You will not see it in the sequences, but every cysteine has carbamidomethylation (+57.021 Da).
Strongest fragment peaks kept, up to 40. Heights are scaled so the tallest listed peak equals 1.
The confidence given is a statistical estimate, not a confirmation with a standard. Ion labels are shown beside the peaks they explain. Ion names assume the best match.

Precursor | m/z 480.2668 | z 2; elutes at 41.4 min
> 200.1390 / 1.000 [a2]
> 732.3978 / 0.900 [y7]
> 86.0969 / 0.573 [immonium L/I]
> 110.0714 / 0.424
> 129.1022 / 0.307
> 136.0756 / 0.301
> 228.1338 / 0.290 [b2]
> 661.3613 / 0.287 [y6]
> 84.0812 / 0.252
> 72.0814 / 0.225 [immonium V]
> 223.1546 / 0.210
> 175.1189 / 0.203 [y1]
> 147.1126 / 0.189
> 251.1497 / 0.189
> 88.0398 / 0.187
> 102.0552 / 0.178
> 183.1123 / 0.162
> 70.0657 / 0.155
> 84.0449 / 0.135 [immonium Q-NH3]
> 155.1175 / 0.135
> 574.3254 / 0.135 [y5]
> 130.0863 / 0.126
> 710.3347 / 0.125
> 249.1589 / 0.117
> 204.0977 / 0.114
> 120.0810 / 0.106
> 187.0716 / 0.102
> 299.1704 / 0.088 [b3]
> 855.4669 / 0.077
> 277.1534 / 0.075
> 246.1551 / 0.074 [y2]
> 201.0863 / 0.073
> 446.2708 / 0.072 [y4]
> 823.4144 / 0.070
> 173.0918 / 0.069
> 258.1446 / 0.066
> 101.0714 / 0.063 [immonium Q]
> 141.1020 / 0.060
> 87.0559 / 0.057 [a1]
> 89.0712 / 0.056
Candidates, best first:
* NIASQTVAR - high
Formula: C39H70N14O14
Precursor error: -0.6 ppm
Intensity explained: 51%
Bond coverage: 6 of 8
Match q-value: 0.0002
Neutral mass: 958.519 Da
Residues the ladder does not order: N1-I2, T6-V7

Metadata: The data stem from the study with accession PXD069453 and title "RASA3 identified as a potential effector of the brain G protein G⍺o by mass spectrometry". The sample originates from Mus musculus. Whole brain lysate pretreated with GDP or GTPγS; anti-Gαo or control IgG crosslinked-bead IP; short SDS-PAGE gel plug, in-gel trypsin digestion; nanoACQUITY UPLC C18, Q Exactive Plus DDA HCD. Digestion enzyme: trypsin. The instrument used was Q Exactive Plus.